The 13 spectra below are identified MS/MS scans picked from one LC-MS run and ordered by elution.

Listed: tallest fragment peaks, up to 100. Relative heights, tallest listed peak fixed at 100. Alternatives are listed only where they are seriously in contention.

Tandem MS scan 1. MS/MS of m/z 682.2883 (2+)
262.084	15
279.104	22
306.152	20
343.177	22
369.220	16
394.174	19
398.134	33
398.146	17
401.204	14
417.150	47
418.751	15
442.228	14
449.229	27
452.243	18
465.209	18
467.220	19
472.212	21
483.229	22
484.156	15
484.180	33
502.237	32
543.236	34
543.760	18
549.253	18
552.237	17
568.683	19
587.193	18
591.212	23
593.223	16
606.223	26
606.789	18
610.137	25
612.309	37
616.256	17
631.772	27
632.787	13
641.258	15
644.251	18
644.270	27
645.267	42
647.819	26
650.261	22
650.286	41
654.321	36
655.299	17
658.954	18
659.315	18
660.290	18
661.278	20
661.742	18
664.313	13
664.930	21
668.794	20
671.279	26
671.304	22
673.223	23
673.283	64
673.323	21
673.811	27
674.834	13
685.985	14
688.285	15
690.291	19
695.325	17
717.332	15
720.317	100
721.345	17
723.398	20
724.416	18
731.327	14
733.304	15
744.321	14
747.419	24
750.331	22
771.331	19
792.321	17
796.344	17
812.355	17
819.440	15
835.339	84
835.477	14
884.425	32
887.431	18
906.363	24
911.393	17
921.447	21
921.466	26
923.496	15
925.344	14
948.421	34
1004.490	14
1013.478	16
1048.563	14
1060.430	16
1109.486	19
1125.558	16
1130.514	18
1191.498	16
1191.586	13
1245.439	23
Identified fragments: y4+ = 552.237, y6+ = 720.317, y7+ = 835.339, y8+ = 948.421, b5+ = 644.270, b7+ = 812.355, y8-CH4SO+ = 884.425, b3-H2O+ = 398.146, precursor-H2O++ = 673.283
Match: YDHLDPAEM[Oxidation]EK
Chance of being right: 0.90

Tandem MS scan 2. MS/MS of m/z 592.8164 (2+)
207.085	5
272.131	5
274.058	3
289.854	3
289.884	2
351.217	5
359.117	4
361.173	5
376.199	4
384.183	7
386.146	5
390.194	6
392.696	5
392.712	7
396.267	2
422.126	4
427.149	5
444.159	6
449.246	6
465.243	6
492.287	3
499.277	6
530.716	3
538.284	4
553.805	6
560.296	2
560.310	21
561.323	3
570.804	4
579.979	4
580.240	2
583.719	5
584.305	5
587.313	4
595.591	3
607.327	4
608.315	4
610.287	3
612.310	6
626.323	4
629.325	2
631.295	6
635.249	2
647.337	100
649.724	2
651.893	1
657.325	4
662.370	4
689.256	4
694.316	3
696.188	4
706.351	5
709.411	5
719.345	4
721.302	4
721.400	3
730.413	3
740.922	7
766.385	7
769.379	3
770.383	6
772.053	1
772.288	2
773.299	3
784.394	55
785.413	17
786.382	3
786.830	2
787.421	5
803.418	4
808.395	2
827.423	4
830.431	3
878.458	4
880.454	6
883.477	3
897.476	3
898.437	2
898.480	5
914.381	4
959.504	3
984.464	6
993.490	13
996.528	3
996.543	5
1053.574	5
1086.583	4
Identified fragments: y5+ = 560.310, y6+ = 647.337, y7+ = 784.394, y7++ = 392.696, y8+ = 897.476, y8++ = 449.246, y9+ = 996.543, b5+ = 538.284, y2-NH3+ = 272.131, y6-H2O+ = 629.325, y7-H2O+ = 766.385, y7-NH3++ = 384.183, y8-NH3+ = 880.454, b9-H2O+ = 878.458, b10-NH3+ = 993.490, precursor-NH3++ = 584.305
Match: TSVLHSLASNR
Chance of being right: 0.99

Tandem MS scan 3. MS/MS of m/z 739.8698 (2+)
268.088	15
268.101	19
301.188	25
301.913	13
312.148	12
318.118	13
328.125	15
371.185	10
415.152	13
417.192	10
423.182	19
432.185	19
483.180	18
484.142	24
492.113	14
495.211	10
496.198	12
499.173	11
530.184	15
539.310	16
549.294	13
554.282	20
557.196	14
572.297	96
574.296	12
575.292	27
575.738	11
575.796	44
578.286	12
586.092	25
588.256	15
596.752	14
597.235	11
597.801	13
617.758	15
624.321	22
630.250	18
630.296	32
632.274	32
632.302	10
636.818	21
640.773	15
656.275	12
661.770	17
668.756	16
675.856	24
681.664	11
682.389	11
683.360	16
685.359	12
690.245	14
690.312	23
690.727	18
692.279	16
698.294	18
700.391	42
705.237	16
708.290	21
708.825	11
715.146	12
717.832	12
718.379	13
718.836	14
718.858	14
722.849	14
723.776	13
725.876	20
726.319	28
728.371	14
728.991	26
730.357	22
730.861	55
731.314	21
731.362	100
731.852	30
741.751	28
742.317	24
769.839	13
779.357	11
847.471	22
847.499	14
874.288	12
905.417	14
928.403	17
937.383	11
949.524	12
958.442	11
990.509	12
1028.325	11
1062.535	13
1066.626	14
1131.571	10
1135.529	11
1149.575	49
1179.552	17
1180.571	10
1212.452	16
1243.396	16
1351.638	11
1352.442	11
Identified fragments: y3+ = 301.188, y6+ = 572.297, y7+ = 700.391, y8+ = 847.471, y10+ = 1062.535, y11+ = 1149.575, y11++ = 575.292, b4+ = 417.192, b6+ = 632.274, b7+ = 779.357, y4-NH3+ = 371.185, y6-H2O+ = 554.282, y7-H2O+ = 682.389, y7-NH3+ = 683.360, y11-H2O+ = 1131.571, b3-H2O+ = 312.148, precursor-H2O++ = 730.861, precursor-NH3++ = 731.362
Match: ESISNTFKPSSPGK
Chance of being right: 0.90

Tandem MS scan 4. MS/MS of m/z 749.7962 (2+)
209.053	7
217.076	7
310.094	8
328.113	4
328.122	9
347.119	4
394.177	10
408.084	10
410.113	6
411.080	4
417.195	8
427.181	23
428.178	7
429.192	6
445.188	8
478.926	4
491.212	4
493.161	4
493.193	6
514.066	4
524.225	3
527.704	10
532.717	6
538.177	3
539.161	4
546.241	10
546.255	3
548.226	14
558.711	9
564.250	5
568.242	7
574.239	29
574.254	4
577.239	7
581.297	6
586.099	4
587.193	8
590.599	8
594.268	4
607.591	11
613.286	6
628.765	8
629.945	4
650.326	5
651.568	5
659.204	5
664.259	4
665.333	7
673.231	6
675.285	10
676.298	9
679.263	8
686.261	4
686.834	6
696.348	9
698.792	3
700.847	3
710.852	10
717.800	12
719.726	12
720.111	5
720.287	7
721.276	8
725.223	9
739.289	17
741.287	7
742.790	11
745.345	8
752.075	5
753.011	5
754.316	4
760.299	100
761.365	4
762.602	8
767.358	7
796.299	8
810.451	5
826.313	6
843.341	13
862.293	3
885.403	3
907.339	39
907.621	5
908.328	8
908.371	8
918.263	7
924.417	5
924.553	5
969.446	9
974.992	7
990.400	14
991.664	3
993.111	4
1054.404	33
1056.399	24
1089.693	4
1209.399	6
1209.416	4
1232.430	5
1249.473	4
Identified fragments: y4+ = 548.226, y6+ = 760.299, y7+ = 907.339, y8+ = 1054.404, y8++ = 527.704, y9++ = 577.239, b4+ = 445.188, b6+ = 739.289, y7-CH4SO+ = 843.341, y8-CH4SO+ = 990.400, b3-H2O+ = 328.113, b4-H2O+ = 427.181, b5-H2O+ = 574.239, b6-H2O+ = 721.276, a4+ = 417.195, precursor-CH4SO++ = 717.800, precursor-NH3++ = 741.287, int(VFM[Oxidation]) = 394.177
Match: EDTVFM[Oxidation]PDEDER
Chance of being right: 0.90

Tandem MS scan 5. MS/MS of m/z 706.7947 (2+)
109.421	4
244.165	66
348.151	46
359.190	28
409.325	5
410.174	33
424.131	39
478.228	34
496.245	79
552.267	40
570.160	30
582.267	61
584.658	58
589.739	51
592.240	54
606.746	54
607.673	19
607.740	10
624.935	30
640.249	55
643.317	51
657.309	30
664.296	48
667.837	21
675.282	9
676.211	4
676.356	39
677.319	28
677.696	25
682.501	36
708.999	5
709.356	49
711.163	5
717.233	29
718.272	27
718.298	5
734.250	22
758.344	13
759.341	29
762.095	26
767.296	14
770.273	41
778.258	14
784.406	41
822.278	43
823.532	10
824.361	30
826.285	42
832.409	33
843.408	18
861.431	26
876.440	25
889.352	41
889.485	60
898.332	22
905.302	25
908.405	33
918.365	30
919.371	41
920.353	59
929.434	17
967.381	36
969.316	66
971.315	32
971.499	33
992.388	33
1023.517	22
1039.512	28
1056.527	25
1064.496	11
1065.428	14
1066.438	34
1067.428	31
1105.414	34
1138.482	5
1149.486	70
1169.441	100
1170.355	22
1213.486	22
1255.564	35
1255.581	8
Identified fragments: y2+ = 244.165, y3+ = 359.190, y4+ = 496.245, y5+ = 643.317, y6+ = 758.344, y7+ = 918.365, y8+ = 1065.428, y9++ = 606.746, b3+ = 348.151, b6+ = 770.273, b9+ = 1169.441
Match: SLM[Oxidation]FC[Carbamidomethyl]DFHDPK
Chance of being right: 0.99

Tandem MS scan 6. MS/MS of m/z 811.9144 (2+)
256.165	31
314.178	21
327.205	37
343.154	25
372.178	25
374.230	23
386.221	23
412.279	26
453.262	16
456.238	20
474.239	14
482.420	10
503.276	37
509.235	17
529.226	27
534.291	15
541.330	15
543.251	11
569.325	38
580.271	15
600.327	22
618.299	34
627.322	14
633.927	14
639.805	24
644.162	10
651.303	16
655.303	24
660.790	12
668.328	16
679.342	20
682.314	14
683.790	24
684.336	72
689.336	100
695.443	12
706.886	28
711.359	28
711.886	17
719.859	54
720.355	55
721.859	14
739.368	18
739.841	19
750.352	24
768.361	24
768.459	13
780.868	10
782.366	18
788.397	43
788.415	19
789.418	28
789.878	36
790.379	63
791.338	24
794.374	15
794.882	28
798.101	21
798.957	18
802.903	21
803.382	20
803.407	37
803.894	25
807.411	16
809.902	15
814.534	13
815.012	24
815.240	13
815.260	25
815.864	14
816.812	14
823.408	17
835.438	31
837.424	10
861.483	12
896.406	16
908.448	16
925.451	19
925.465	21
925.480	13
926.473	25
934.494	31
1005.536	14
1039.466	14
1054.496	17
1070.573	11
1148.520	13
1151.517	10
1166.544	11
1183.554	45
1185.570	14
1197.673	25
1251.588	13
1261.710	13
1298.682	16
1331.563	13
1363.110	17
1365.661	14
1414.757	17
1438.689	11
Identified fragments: y3+ = 374.230, y4+ = 503.276, y5+ = 618.299, y6+ = 689.336, y7+ = 788.415, y8+ = 925.480, y9+ = 1054.496, y10+ = 1183.554, y12++ = 684.336, y13+ = 1438.689, y13++ = 719.859, b3+ = 256.165, b4+ = 327.205, b6+ = 569.325, b8+ = 835.438, b9+ = 934.494, b10+ = 1005.536, b13++ = 682.314, y8-NH3+ = 908.448, y10-NH3+ = 1166.544, y11-H2O++ = 639.805, y13-NH3++ = 711.359, a6+ = 541.330, precursor-H2O++ = 802.903, precursor-NH3++ = 803.407, int(LEEH) = 509.235, y13++ 13C = 720.355
Match: ALAALEEHVADENLK
Chance of being right: 0.99

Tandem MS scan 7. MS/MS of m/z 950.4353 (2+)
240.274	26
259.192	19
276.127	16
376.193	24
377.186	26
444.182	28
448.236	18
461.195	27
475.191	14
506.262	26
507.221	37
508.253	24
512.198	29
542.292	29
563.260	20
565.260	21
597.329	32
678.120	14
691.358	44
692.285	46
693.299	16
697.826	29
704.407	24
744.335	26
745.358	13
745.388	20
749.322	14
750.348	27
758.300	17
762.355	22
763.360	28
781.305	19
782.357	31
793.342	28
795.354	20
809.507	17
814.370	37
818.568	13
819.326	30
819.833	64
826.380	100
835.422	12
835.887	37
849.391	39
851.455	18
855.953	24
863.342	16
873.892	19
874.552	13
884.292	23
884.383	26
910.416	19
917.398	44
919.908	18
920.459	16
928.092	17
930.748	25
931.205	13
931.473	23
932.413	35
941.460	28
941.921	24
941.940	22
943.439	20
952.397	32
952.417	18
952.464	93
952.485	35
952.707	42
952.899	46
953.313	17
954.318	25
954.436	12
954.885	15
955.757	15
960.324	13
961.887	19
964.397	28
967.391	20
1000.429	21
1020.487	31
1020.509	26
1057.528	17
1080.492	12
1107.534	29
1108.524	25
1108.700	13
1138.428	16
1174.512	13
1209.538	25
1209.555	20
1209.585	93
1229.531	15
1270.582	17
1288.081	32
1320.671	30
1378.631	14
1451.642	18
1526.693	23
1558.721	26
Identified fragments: y3+ = 448.236, y4+ = 563.260, y5+ = 691.358, y8+ = 1020.509, y9+ = 1107.534, y12++ = 762.355, y13++ = 826.380, b3+ = 377.186, b6+ = 793.342, b10+ = 1209.538, b7-NH3+ = 863.342, b8-NH3+ = 964.397, precursor-H2O++ = 941.460, precursor-NH3++ = 941.940
Match: TFQEWTSTLDKDC[Carbamidomethyl]IR
Chance of being right: 0.98

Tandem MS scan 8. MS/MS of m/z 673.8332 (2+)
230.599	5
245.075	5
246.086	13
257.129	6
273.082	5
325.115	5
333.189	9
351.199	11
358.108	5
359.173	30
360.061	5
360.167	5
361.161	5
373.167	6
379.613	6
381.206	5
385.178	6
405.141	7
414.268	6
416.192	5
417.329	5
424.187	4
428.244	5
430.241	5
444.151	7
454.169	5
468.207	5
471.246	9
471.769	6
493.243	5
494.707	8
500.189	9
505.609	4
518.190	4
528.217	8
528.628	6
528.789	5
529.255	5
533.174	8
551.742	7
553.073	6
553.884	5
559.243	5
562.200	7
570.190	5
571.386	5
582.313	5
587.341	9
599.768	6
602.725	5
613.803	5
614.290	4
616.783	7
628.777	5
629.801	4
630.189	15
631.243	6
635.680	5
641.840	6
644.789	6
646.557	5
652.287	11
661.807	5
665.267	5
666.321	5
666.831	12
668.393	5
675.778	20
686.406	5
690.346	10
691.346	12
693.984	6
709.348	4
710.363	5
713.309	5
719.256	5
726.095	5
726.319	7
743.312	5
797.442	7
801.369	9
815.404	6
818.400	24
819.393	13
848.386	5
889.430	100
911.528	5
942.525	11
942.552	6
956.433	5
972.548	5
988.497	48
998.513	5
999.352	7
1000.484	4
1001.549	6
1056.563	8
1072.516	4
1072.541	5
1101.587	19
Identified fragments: y2+ = 333.189, y5+ = 690.346, y6+ = 818.400, y7+ = 889.430, y8+ = 988.497, y9+ = 1101.587, b2+ = 246.086, b3+ = 359.173, y6-NH3+ = 801.369
Match: MNLVAQDEIWK
Chance of being right: 0.99

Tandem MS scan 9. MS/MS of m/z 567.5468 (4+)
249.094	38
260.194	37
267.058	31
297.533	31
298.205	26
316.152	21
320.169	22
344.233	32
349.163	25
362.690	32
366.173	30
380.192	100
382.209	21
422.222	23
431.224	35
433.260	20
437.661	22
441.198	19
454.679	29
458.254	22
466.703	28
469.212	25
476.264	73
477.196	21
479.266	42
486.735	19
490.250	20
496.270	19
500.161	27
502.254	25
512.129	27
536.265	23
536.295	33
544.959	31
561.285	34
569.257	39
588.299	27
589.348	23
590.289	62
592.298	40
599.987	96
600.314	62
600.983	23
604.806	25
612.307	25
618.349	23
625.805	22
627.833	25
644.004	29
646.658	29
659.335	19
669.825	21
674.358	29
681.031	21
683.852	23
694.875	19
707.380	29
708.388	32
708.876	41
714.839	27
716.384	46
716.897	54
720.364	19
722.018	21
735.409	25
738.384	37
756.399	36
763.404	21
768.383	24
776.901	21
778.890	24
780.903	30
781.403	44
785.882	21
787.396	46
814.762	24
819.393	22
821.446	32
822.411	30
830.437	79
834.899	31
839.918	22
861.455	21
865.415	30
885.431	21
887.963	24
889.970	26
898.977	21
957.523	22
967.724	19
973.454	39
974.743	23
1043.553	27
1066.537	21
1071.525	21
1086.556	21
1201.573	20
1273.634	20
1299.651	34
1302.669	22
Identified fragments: y2+ = 260.194, y4+ = 476.264, y5+ = 589.348, y12++ = 716.384, y13++ = 780.903, y14++ = 830.437, y15++ = 898.977, b6+ = 707.380, b14++ = 839.918, y4-H2O+ = 458.254, y11-NH3++ = 659.335, y14-H2O++ = 821.446, y15-H2O++ = 889.970, b5-H2O+ = 590.289, b13-H2O++ = 787.396, b15-NH3++ = 887.963, y13++ 13C = 781.403
Match: EVLEHVEPLRPYESLDTLK
Chance of being right: 0.90

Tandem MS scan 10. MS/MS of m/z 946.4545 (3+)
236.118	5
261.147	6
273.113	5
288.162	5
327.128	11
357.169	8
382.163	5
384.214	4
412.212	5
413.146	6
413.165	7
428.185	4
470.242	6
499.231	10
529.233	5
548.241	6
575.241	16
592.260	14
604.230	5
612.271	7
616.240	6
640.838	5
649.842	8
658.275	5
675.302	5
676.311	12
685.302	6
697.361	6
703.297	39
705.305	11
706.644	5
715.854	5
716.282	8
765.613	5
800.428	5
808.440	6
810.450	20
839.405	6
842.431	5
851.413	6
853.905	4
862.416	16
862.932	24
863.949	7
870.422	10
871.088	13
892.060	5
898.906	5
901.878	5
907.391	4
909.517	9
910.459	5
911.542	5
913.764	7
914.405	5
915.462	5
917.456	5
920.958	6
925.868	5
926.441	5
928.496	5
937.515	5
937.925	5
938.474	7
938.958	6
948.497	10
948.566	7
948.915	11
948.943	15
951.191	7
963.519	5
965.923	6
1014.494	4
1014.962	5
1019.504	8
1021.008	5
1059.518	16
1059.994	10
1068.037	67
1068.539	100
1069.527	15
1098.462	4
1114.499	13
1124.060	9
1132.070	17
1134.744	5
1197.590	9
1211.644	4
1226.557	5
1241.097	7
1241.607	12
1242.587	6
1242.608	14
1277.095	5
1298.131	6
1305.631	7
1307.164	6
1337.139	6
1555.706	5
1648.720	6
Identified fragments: y3+ = 470.242, y5+ = 697.361, y6+ = 810.450, y7+ = 909.517, y19++ = 1019.504, y20++ = 1068.037, y21++ = 1132.070, y22++ = 1197.590, y23++ = 1241.097, y24+++ = 851.413, y25+++ = 870.422, b4+ = 357.169, b6+ = 575.241, b7+ = 703.297, b11+ = 1114.499, y16-NH3++ = 853.905, y20-NH3++ = 1059.518, a7+ = 675.302, int(GSQ) = 273.113, int(PSLN) = 412.212, y20++ 13C = 1068.539, y23++ 13C = 1241.607
Match: VEGASMQPSLNPGGSQSSDVVLLNHWK
Chance of being right: 0.90

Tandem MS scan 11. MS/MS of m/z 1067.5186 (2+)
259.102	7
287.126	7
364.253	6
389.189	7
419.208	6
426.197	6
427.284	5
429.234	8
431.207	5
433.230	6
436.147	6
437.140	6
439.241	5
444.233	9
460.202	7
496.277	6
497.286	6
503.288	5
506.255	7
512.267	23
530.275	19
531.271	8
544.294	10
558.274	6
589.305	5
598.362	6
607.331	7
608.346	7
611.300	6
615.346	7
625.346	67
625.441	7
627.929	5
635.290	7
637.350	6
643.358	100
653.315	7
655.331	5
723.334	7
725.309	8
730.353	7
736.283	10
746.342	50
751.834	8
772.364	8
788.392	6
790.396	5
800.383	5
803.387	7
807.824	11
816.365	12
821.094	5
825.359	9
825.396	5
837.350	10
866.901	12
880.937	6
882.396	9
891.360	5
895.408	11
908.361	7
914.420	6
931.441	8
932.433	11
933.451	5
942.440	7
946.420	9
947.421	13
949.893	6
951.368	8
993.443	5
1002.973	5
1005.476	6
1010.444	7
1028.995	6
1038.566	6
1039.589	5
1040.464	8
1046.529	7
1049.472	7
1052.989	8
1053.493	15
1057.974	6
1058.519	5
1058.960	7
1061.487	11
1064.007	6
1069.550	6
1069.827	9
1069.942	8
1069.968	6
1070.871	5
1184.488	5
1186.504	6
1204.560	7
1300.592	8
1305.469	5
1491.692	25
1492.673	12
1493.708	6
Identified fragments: y4+ = 433.230, y6+ = 635.290, y8+ = 837.350, y11+ = 1184.488, y14+ = 1491.692, y14++ = 746.342, b4+ = 429.234, b5+ = 530.275, b6+ = 643.358, b5-H2O+ = 512.267, b6-H2O+ = 625.346, precursor-H2O++ = 1058.519
Match: LTVDTLPPLSPYDSSDTNAK
Chance of being right: 0.90

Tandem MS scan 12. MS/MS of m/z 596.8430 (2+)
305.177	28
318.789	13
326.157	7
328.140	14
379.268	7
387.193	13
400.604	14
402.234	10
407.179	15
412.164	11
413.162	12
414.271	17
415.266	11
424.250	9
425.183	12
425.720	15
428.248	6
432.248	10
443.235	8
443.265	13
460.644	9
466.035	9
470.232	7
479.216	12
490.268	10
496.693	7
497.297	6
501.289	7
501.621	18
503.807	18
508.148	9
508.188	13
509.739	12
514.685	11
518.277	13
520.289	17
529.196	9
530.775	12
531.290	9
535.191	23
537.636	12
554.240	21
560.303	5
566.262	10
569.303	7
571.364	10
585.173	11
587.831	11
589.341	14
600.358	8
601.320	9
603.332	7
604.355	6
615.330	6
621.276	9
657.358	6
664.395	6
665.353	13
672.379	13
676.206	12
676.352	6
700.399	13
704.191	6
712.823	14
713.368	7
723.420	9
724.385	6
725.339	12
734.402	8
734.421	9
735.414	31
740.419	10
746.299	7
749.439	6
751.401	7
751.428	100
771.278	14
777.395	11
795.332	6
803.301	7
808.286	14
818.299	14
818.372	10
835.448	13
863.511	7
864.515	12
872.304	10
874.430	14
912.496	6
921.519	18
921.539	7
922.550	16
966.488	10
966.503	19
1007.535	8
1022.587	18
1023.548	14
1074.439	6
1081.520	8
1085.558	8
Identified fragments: y3+ = 305.177, y6+ = 604.355, y7+ = 751.428, y8+ = 864.515, y9+ = 921.539, y10+ = 1022.587, b6+ = 589.341, b7+ = 676.352, y7-NH3+ = 734.402, b5-H2O+ = 424.250, precursor-H2O++ = 587.831
Match: AVTGIFSLVTGK
Chance of being right: 0.99

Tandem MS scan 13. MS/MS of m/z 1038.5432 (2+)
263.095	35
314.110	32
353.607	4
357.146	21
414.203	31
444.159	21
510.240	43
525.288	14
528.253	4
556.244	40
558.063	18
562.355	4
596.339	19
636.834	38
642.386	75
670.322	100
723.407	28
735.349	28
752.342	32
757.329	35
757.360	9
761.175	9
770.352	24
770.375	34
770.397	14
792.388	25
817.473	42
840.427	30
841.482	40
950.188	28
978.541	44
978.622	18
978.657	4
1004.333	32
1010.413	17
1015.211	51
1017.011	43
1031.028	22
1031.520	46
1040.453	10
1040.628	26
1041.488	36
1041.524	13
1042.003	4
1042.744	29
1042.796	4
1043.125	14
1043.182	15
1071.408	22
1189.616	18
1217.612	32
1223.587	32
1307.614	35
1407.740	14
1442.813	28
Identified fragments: y6+ = 642.386, y8+ = 841.482, y9+ = 978.541, y15++ = 817.473, b5+ = 556.244, b7+ = 770.375, b11-H2O+ = 1217.612
Match: [Gln->pyro-Glu]-QAMEILTQLSHAQPTLGVR
Chance of being right: 0.90

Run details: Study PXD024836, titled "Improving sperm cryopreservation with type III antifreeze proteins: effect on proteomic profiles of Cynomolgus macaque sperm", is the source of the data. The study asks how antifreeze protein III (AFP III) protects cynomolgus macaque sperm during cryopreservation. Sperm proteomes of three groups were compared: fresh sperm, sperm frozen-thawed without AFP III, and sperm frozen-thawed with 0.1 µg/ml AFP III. Sample details: organism: Macaca fascicularis; material: sperm. The proteins had been digested by trypsin. Instrument for these spectra: timsTOF Pro.